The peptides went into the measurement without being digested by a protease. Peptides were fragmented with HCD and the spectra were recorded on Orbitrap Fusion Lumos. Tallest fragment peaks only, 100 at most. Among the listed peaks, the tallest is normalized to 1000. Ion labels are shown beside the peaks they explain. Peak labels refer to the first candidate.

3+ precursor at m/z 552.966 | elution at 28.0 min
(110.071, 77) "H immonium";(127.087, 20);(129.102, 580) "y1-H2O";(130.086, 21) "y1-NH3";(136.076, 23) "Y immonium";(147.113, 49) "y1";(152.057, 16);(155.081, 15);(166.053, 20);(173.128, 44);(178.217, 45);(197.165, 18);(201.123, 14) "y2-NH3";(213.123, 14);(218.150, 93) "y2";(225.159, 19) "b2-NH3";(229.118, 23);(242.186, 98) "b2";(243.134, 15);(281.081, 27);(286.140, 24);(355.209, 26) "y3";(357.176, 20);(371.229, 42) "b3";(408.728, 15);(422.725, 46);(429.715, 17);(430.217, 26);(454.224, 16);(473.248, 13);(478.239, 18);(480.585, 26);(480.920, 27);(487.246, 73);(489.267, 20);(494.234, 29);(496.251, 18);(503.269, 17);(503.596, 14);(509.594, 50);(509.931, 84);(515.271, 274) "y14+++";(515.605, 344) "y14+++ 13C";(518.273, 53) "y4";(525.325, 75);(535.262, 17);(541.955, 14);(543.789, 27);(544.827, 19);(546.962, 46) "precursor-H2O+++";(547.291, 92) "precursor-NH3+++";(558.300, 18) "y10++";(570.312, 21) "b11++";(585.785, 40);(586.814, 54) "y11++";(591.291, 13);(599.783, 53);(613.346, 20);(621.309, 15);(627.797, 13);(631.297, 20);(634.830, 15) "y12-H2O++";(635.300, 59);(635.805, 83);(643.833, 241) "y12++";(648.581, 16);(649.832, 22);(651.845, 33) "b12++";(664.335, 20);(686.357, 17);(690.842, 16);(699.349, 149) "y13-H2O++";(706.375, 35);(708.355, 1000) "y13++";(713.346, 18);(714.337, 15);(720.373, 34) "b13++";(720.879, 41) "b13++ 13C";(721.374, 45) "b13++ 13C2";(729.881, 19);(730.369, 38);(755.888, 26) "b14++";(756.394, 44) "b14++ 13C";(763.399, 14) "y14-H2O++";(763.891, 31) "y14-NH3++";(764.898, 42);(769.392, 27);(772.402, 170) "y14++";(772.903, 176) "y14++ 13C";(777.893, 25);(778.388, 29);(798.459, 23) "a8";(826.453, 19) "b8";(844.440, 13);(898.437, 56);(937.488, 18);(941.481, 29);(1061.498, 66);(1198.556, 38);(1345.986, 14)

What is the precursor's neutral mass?
1655.876 Da, calculated as (m/z − 1.00728) × 3.

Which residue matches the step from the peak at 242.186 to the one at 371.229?
Gap 129.043: glutamate (E), residue mass 129.043.

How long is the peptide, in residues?
Residue count: 15.

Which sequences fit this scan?
LKENGGARLAEYHAK
Confidence: confident, 99%